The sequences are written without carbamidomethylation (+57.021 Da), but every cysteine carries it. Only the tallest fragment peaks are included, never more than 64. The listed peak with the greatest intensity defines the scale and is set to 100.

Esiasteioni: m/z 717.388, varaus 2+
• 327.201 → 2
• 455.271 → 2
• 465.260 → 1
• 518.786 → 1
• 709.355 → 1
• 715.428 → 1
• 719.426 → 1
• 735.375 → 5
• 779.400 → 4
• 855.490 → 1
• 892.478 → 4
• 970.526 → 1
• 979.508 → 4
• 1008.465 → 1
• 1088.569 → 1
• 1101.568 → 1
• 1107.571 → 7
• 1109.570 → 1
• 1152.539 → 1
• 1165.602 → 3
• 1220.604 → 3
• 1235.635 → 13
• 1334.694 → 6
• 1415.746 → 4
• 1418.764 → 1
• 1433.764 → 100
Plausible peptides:
1. VVGAQSLK(lac)DMVSK: 0.90
Theoretical neutral mass: 1432.7596 Da
Intensity explained: 84%
Protein match: 6-phosphogluconate dehydrogenase, decarboxylating (Pgd, Q9DCD0)
Location: 52-64
Protein's organism: Mus musculus
Residues the ladder does not order: G3-A4, V11-K13
Explained peaks:
- b4, 327.201
- y6, 779.400
- b8, 855.490
- y7, 892.478
- b9, 970.526
- y8, 979.508
- b10, 1101.568
- y9, 1107.571
- y11, 1235.635
- y12, 1334.694
- prec, 1433.764

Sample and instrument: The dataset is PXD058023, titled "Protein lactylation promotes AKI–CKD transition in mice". Sample species: Mus musculus. Recorded for this sample: material: kidney. Peptides were generated by digestion with trypsin. Analysis was carried out on timsTOF Pro. Fragment peaks have been charge-reduced to 1+ wherever their charge could be determined.